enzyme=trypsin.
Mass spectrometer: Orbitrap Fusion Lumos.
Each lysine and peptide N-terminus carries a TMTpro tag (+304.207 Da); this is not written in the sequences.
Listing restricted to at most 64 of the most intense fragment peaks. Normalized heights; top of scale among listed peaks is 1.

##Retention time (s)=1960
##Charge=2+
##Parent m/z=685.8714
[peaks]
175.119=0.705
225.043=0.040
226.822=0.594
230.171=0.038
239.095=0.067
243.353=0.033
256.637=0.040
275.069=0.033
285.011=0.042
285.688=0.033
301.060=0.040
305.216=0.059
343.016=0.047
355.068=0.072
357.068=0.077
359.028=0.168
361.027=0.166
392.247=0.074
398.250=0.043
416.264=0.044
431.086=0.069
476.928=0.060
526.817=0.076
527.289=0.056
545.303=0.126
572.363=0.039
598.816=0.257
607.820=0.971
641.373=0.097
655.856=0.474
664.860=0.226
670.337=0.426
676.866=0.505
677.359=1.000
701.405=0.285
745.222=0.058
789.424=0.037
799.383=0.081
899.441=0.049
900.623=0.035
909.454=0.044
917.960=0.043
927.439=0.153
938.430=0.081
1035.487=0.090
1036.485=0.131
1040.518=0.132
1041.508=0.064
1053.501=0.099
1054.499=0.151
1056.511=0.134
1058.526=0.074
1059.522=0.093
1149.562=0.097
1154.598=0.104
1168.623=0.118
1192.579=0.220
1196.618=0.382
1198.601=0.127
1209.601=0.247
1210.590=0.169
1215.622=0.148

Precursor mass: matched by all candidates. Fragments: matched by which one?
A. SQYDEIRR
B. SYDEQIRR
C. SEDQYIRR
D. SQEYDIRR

The answer is B. Matching the b and y ions to the spectrum gives 6 for A, 10 for B, 6 for C and 6 for D.

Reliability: confident
Peak labels: {"y1": 175.12, "y4": 572.36, "y5": 701.41, "b1": 392.25, "b3": 670.34, "b4": 799.38, "b5": 927.44, "b6": 1040.52, "b7": 1196.62, "b7^2": 598.82, "a5": 899.44, "a7": 1168.62, "prec-18^2": 676.87, "prec-17^2": 677.36, "int(QIR)": 398.25, "whole tag": 305.22}